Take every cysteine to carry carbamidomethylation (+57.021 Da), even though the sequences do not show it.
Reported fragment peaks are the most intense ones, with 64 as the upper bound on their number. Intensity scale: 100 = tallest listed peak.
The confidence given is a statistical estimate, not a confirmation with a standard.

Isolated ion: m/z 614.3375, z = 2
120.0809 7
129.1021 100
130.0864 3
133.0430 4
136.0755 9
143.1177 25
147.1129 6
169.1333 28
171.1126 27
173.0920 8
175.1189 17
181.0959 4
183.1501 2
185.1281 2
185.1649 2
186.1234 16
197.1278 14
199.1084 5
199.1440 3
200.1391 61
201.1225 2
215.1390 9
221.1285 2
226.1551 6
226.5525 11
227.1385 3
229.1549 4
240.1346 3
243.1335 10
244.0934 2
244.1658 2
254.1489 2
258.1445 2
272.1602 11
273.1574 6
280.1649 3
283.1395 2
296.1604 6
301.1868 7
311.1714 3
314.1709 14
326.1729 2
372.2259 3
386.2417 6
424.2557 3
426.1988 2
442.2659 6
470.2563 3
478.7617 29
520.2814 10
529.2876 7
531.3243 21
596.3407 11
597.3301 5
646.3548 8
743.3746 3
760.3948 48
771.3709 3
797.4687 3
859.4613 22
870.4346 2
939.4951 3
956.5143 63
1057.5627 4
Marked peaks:
| m/z | ion |
|---|---|
| 143.1177 | a2 |
| 169.1333 | int PV-CO |
| 171.1126 | b2 |
| 175.1189 | y1 |
| 181.0959 | int TP-H2O |
| 197.1278 | int PV |
| 199.1084 | int TP |
| 199.1440 | int VV |
| 201.1225 | int TV |
| 215.1390 | int LT |
| 240.1346 | int GTV-H2O |
| 244.1658 | a3 |
| 254.1489 | b3-H2O |
| 258.1445 | int GTV |
| 272.1602 | b3 |
| 311.1714 | int PVN |
| 426.1988 | int PVND |
| 478.7617 | y9++ |
| 520.2814 | y10-H2O++ |
| 529.2876 | y10++ |
| 531.3243 | y5 |
| 646.3548 | y6 |
| 743.3746 | y7-NH3 |
| 760.3948 | y7 |
| 859.4613 | y8 |
| 939.4951 | y9-NH3 |
| 956.5143 | y9 |
| 1057.5627 | y10 |
Candidate sequences: {"GLTPVNDGTVVR": "99%"}
PTMs: none
Matched intensity: 52%
Backbone bonds with an ion: 7 of 11
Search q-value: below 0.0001
From protein: Ribosome-recycling factor (frr, H9U9N7)
Neutral mass: 1226.660 Da
Termini: one end was not made by the enzyme
Residues the ladder does not order: G1-L2, G8-V11

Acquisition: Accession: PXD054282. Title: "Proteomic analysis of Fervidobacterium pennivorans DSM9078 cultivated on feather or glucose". Sample from Fervidobacterium pennivorans DSM 9078. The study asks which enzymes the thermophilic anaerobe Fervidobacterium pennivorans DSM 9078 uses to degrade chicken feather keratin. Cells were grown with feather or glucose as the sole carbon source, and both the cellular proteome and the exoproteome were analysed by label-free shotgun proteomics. The sample: strain: DSM 9078; genome: CP003260. For digestion, trypsin was used. MS used: Orbitrap Exploris 480.